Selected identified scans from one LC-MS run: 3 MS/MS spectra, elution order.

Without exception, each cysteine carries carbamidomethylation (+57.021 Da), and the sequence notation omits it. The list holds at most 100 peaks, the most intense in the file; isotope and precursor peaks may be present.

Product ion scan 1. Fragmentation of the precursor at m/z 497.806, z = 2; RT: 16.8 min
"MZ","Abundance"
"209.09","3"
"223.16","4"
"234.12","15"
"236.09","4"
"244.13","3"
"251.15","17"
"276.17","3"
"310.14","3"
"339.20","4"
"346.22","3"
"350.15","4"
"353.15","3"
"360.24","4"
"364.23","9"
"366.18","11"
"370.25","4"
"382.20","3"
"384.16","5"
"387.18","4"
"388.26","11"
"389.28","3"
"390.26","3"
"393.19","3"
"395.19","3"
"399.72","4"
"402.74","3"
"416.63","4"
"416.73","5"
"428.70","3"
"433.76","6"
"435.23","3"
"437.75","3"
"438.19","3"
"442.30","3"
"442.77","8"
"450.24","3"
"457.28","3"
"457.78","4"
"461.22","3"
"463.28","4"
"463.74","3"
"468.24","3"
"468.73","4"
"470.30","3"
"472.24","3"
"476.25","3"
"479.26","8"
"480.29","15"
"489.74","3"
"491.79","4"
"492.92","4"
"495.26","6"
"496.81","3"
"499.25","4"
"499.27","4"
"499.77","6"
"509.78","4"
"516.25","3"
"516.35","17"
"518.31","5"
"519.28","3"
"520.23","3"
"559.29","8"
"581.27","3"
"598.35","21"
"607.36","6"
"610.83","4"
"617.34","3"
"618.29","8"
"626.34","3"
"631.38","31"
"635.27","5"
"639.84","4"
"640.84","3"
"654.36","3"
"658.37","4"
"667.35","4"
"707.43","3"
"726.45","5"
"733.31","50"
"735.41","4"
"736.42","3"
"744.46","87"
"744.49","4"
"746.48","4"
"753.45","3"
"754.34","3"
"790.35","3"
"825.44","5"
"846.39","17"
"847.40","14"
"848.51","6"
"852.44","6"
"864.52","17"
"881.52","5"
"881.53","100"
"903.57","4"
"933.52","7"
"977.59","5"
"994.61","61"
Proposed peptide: LHLDKLGAK, 99%
Calculated mass: 993.5971 Da; Backbone bonds with an ion: 6 of 8; Stretches of unproven order: L6-A8
Annotated peaks:
- y4, 388.26
- y5, 516.35
- y6, 631.38
- y7, 744.46
- y8, 881.52
- b2, 251.15
- b3, 364.23
- b4, 479.26
- b5, 607.36
- b8, 848.51
- y4-H2O, 370.25
- y7-H2O, 726.45
- b3-H2O, 346.22
- a2, 223.16
- precursor, 994.61
- internal HLD, 366.18

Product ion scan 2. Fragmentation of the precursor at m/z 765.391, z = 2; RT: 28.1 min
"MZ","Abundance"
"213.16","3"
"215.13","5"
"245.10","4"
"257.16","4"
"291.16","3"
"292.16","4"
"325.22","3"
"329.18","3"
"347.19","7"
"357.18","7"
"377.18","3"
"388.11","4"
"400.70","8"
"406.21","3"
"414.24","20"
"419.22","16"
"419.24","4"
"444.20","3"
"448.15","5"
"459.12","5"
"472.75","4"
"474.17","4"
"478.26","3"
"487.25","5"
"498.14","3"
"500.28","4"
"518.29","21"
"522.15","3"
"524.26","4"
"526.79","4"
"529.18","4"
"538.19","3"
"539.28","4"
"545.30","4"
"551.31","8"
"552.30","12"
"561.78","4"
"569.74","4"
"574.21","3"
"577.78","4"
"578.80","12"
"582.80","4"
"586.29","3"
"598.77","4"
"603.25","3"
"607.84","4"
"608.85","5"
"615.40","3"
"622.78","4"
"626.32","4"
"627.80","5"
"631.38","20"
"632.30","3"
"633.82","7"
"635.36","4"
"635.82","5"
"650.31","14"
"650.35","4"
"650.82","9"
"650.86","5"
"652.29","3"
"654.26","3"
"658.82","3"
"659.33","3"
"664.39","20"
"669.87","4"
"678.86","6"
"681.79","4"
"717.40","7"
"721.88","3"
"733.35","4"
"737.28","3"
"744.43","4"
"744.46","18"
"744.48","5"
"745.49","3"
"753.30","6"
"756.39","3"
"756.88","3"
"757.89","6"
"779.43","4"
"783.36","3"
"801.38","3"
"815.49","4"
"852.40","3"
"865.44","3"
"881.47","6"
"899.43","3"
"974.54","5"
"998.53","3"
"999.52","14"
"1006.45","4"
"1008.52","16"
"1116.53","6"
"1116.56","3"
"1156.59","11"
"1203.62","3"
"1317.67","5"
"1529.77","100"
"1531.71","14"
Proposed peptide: SSSIFQTDIHPAAR, 99%
Calculated mass: 1528.7634 Da; Backbone bonds with an ion: 7 of 13; Stretches of unproven order: S2-F5, P11-R14
Annotated peaks:
- y4, 414.24
- y5, 551.31
- y6, 664.39
- y7, 779.43
- y9, 1008.52
- y13++, 721.88
- b6, 650.31
- b10, 1116.53
- y11-NH3++, 626.32
- b4-H2O, 357.18
- b6-H2O, 632.30
- b7-H2O, 733.35
- b12-H2O++, 633.82
- precursor-H2O++, 756.39
- precursor-NH3++, 756.88
- precursor, 1529.77

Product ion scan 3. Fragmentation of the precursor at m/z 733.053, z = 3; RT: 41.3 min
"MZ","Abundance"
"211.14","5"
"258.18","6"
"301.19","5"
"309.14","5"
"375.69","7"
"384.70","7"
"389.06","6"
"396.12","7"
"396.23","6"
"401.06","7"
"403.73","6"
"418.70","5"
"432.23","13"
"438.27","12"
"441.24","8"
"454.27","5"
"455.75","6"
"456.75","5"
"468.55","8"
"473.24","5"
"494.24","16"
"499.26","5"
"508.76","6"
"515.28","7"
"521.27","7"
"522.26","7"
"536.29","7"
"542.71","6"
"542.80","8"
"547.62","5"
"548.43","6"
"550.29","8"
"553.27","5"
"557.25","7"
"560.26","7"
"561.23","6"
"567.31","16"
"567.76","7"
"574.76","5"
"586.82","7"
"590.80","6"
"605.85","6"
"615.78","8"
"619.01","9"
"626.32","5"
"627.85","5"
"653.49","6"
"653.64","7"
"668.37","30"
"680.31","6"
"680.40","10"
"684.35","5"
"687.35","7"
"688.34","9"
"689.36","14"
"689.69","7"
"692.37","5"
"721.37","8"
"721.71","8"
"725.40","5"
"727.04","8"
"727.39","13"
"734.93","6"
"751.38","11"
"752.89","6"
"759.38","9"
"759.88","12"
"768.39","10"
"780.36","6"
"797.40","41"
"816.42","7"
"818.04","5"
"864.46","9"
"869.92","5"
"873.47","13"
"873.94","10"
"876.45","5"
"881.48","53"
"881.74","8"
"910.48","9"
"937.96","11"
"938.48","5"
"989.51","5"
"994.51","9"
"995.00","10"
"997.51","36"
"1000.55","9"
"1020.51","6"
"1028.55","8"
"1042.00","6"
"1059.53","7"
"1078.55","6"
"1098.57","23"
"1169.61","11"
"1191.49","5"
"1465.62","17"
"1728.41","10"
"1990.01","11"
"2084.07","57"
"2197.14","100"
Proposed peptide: IPLENIGSGFATSLETEYKK, 99%
Calculated mass: 2196.1314 Da; Backbone bonds with an ion: 13 of 19; Stretches of unproven order: L3-N5, G7-S8, T16-E17, Y18-K20
Annotated peaks:
- y3, 438.27
- y5, 668.37
- y6, 797.40
- y7, 910.48
- y7++, 455.75
- y8, 997.51
- y8++, 499.26
- y9, 1098.57
- y10, 1169.61
- y12++, 687.35
- y14++, 759.38
- y19, 2084.07
- b2, 211.14
- b5, 567.31
- b6, 680.40
- b9, 881.48
- b10, 1028.55
- y2-NH3, 258.18
- y6-NH3, 780.36
- b5-NH3, 550.29
- b9-NH3, 864.46
- a10, 1000.55
- precursor-H2O+++, 727.04
- precursor-NH3+++, 727.39
- precursor, 2197.14
- internal TEYK, 522.26
- y14++ isotope, 759.88

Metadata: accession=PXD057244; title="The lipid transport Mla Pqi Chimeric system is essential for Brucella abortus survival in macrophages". The sample analysed here came from Brucella abortus. Cells lysed with DDM buffer and sonicated; avidin blocking; MpcA-StrepTag affinity purification on MagStrep XT beads; FASP tryptic digestion; LC-MS/MS on a timsTOF Pro. Sample conditions: material: cell lysate; extract: Strep-tag affinity pull-down of MpcA (MagStrep XT beads). Digestion was done with trypsin. Data were collected on timsTOF Pro.